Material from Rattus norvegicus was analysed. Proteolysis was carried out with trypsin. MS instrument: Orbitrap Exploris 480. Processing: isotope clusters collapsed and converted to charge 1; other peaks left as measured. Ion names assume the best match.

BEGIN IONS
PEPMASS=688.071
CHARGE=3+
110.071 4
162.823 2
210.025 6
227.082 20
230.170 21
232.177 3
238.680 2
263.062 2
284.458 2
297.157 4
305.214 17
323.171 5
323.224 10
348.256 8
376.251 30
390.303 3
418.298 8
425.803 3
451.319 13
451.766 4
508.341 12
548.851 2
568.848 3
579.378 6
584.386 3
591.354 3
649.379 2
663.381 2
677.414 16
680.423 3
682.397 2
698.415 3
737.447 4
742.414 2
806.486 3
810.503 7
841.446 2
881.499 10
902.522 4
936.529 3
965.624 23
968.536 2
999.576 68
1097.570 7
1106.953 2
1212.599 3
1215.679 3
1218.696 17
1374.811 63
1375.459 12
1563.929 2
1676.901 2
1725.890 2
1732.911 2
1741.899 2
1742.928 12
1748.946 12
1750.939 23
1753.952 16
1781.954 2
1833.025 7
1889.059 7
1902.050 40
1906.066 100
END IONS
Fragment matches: b3 = 965.624, tag ion = 305.214, y1 = 451.319, y2 = 508.341, y7 = 881.499, b1 = 418.298, y9 = 1097.570, y3 = 579.378, y5 = 737.447, y4 = 680.423, b2²⁺ = 425.803, a1 = 390.303, b5²⁺ = 591.354, y10 = 1212.599, b9²⁺ = 742.414, b7²⁺ = 663.381, precursor-NH3³⁺ = 682.397
Sequences that fit:
1. [TMTpro]-LK[TMTpro]DSEGSGTAGK[TMTpro] - secure
Molecular formula: C70[13C]21H155N17[15N]6O29
Intensity explained: 18%
Backbone bonds with an ion: 9 of 11
Protein match: Intersectin-1 (Itsn1, Q9WVE9)
Protein positions: 1049-1060
Order not fixed by the main ion series: S4-E5, G6-S7